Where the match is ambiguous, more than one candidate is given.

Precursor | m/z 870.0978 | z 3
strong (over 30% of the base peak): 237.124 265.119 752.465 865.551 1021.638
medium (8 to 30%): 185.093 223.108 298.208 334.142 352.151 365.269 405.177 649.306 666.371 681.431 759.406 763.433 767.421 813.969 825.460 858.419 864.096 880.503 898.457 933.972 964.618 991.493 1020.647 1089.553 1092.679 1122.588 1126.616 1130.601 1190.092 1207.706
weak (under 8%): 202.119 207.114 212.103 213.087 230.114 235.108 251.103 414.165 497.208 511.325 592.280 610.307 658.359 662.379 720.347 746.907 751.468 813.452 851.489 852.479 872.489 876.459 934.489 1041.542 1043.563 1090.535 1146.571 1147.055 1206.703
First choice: QTSGGPVDASSEYQQELER(+6.02)ELFK(+4.03)
Confidence in the match: fairly high, 90%
Other candidates: -
Modified residues: a heavy SILAC label on R19 and a SILAC label on K23; Chemical formula: C105[13C]6H168[2H]4N30O42; Error: +0.7 ppm; Share of listed intensity explained: 18%; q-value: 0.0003; Protein's organism: Homo sapiens; Measured neutral mass: 2607.272 Da
Peak assignments: y16(2+) (991.493), p-18(3+) (864.096), y18(2+) (1089.553), y15(2+) (933.972), y2 (298.208), y21(2+) (1190.092), y14(2+) (898.457), b2-18 (212.103), b5-17 (414.165), y20(2+) (1146.571), b2-17 (213.087), b2 (230.114), a2 (202.119), y11(2+) (746.907)

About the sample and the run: Sample from Homo sapiens. Sample conditions: strain: HAP1; material: cells; dose: 5 µM; time: 4 hours; extract: diGly (ubiquitin remnant) peptide enrichment. Proteolysis: trypsin. The mass spectrometer used was Q Exactive Plus, with HCD as the fragmentation method.